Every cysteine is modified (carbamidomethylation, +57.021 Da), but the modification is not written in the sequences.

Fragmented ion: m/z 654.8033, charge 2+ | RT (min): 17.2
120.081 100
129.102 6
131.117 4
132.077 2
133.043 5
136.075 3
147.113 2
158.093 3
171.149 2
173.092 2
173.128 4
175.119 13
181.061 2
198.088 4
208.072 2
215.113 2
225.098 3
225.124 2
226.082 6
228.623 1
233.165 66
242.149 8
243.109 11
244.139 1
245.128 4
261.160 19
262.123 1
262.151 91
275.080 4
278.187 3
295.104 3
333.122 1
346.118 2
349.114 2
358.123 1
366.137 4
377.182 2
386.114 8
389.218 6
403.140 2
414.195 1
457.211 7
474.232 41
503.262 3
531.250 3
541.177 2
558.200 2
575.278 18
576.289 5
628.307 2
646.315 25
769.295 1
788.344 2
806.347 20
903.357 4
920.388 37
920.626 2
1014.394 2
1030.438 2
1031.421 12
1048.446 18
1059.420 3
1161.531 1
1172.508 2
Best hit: FLQNCATPDSR
Match confidence: secure, 99%
Alternative assignments: nothing close
Chemical formula: C54H85N17O19S
Error: -0.6 ppm
Matched intensity: 84%
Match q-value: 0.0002
Observed mass: 1307.592 Da
Residues whose order the peaks leave open: none
Annotation: 120.081 immonium F; 262.151 y2; 233.165 a2; 474.232 y4; 920.388 y8; 646.315 y6; 806.347 y7; 261.160 b2; 575.278 y5; 1048.446 y9; 175.119 y1; 1031.421 y9-NH3; 243.109 internal QN; 242.149 internal LQ; 389.218 b3; 133.043 immonium C(cam); 903.357 y8-NH3; 275.080 internal NC; 503.262 b4; 158.093 y1-NH3; 403.140 internal QNC; 215.113 internal QN-CO; 377.182 y3; 346.118 internal NCA; 173.092 internal AT; 628.307 y6-H2O; 1030.438 b9-NH3; 333.122 internal CAT; 1161.531 y10; 244.139 y2-H2O

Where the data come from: Enzymatic digestion was performed using trypsin. Recorded with HCD fragmentation (instrument: Q Exactive HF).